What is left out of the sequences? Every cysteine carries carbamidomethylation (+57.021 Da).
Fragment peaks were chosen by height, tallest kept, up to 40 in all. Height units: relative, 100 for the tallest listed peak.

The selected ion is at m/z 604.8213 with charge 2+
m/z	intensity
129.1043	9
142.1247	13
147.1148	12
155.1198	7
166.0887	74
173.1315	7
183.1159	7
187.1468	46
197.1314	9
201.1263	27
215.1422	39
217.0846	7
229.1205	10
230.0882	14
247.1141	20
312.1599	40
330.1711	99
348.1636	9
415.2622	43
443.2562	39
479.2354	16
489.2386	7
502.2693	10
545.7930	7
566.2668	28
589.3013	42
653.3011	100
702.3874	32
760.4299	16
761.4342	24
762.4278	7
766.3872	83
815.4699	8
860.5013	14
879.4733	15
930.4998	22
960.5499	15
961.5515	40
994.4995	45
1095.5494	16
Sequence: ITDIISSGGM[Oxidation]AK (prob. 50%) or ITDIISSGGMSK (prob. 45%)
Measured neutral mass: 1207.628 Da
Labelled peaks for the leading candidate:
129.1043	9	y1-H2O
142.1247	13	?
147.1148	12	y1
155.1198	7	?
166.0887	74	?
173.1315	7	?
183.1159	7	?
187.1468	46	a2
197.1314	9	b2-H2O
201.1263	27	y2-NH3
215.1422	39	b2
217.0846	7	int. TD
229.1205	10	int. DI
230.0882	14	?
247.1141	20	?
312.1599	40	b3-H2O
330.1711	99	b3
348.1636	9	y3-NH3
415.2622	43	a4
443.2562	39	b4
479.2354	16	y5
489.2386	7	y10-NH3 2+
502.2693	10	y6-CH4SO
545.7930	7	?
566.2668	28	y6
589.3013	42	y7-CH4SO
653.3011	100	y7
702.3874	32	y8-CH4SO
760.4299	16	?
761.4342	24	?
762.4278	7	?
766.3872	83	y8
815.4699	8	y9-CH4SO
860.5013	14	?
879.4733	15	y9
930.4998	22	y10-CH4SO
960.5499	15	?
961.5515	40	?
994.4995	45	y10
1095.5494	16	y11

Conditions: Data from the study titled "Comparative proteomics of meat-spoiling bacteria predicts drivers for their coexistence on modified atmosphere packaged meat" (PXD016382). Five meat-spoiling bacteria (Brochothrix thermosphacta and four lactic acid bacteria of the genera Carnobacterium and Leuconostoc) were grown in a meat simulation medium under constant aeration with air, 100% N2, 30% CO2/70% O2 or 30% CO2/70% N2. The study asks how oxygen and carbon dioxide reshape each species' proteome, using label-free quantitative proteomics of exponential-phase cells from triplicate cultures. Experimental condition: material: bacterial cells; medium: meat simulation medium; time: exponential growth phase. Digestion: trypsin. How were the spectra acquired? On Q Exactive HF-X, using HCD.